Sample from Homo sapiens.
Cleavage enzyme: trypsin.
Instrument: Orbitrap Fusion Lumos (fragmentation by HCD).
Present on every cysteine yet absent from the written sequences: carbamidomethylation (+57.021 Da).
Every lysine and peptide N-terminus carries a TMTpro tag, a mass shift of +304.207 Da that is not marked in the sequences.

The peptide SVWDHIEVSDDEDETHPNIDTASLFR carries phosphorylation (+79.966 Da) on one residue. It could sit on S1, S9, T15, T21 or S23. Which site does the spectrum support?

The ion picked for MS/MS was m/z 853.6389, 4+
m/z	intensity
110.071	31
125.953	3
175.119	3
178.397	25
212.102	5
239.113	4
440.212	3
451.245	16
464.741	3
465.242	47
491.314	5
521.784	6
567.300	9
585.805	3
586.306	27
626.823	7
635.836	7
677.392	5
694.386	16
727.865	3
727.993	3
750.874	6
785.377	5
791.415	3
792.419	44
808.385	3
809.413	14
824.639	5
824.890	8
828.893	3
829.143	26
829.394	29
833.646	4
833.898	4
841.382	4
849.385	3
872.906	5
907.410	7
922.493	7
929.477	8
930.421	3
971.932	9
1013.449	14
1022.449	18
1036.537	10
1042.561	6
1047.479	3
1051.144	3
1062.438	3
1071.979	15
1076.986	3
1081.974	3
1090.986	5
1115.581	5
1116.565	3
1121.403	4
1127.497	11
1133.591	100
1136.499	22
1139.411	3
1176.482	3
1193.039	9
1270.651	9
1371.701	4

The modification must be on S9, not on T15, to fit y13 2+ at 750.874, y15 2+ at 872.906 and y12 at 1371.701. The ion evidence from b5 2+ at 465.242, b7 2+ at 586.306 and b4 at 792.419 matches a modified S9 and not a modification on S1. S9, not T21, is consistent with y6 at 694.386, y7 at 809.413 and y10 at 1133.591. The modified residue is S9: SVWDHIEVS(ph)DDEDETHPNIDTASLFR.

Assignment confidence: 99%
Matched peaks:
- y1, 175.119
- y6, 694.386
- y7, 809.413
- y8, 922.493
- y9, 1036.537
- y10, 1133.591
- y10 2+, 567.300
- y12, 1371.701
- y13 2+, 750.874
- y14 2+, 808.385
- y15 2+, 872.906
- y16 2+, 930.421
- b2, 491.314
- b3, 677.392
- b4, 792.419
- b5, 929.477
- b5 2+, 465.242
- b6, 1042.561
- b6 2+, 521.784
- b7 2+, 586.306
- b8 2+, 635.836
- y10-H2O, 1115.581
- y10-NH3, 1116.565
- y11-H2O 2+, 626.823
- y19-H3PO4 2+, 1071.979
- y20-H3PO4 2+, 1136.499
- y20-H2O 2+, 1176.482
- y21-H3PO4 2+, 1193.039
- b10-H3PO4 2+, 727.865
- b11-H3PO4 2+, 785.377
- b13-H3PO4 2+, 907.410
- b14-H3PO4 2+, 971.932
- b15-H3PO4 2+, 1022.449
- b15-H2O 2+, 1062.438
- b16-H3PO4 2+, 1090.986
- precursor-H3PO4 4+, 829.143
- precursor-NH3 4+, 849.385
- PN internal, 212.102
- TH internal, 239.113
- PNID internal, 440.212
- Imm-H, 110.071
- precursor-H3PO4 4+ M+1, 829.394